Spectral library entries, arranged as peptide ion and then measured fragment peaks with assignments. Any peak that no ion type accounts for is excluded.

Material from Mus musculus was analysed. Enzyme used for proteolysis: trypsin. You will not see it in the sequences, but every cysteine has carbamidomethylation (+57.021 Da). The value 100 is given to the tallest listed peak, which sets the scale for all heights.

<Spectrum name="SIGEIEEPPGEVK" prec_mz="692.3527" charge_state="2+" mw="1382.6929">
<Mz>369.176 429.195 529.288 626.344 640.313 683.841 758.345 866.419 884.438 997.525 1108.546 1126.554 1138.512 1183.565</Mz>
<ab>29 19 32 100 25 37 28 22 65 45 15 20 23 23</ab>
<annotation>"b4-H2O" "internal GEIE" "y5" "y6" "y12-NH3(2+)" "parent-NH3(2+)" "b7" "y8-H2O" "y8" "y9" "y10-H2O" "y10" "b11" "y11"</annotation>
</Spectrum>
Confidence in the match: secure

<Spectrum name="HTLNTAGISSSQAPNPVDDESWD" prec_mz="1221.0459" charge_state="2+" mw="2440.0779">
<Mz>407.157 620.311 638.335 695.344 808.422 895.471 962.371 1061.489 1069.507 1145.513 1173.466 1197.607 1212.026 1212.528 1365.670 1479.715</Mz>
<ab>29 19 11 65 100 18 19 21 19 20 62 24 25 63 10 38</ab>
<annotation>"y3" "b6-H2O" "b6" "b7" "b8" "b9" "y8" "b21(2+)" "b11" "b22-H2O(2+)" "y10" "b12" "parent-H2O(2+)" "parent-NH3(2+)" "b14" "b15"</annotation>
</Spectrum>
Confidence in the match: secure

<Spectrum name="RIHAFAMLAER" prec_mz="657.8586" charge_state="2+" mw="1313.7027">
<Mz>358.166 379.253 390.224 461.264 506.279 619.327 649.342 690.370 696.396 810.402 827.421 837.424 908.468 1141.592 1158.593</Mz>
<ab>7 6 8 10 8 15 100 6 15 5 5 19 6 5 5</ab>
<annotation>"y3-NH3" "a3" "b3-NH3" "b4-NH3" "b9(2+)" "y5" "parent-NH3(2+)" "y6" "b6" "b7-NH3" "b7" "y7" "y8" "y10-NH3" "y10"</annotation>
</Spectrum>
Confidence in the match: secure

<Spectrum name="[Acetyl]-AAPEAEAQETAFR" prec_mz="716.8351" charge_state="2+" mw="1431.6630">
<Mz>400.178 482.220 615.790 616.291 624.797 625.294 707.824 751.360 805.367 822.400 951.441 1022.472 1151.525</Mz>
<ab>28 25 28 33 68 93 48 32 32 100 48 27 45</ab>
<annotation>"internal AEAQ" "b5" "y11-H2O(2+)" "y11-NH3(2+)" "y11(2+)" "y11(2+) iso1" "parent-H2O(2+)" "y6" "y7-NH3" "y7" "y8" "y9" "y10"</annotation>
</Spectrum>
Confidence in the match: secure

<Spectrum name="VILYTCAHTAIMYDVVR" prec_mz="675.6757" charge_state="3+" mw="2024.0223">
<Mz>593.804 602.810 651.343 760.357 768.866 782.381 841.396 850.390 895.467 897.940 906.943 963.498 966.511 1067.550 1204.613</Mz>
<ab>8 7 19 12 40 31 8 61 28 10 100 10 39 39 10</ab>
<annotation>"y10-H2O(2+)" "y10(2+)" "y5" "y13-NH3(2+)" "y13(2+)" "y6" "y14-H2O(2+)" "y14(2+)" "y7" "y15-H2O(2+)" "y15(2+)" "y16(2+)" "y8" "y9" "y10"</annotation>
</Spectrum>
Confidence in the match: secure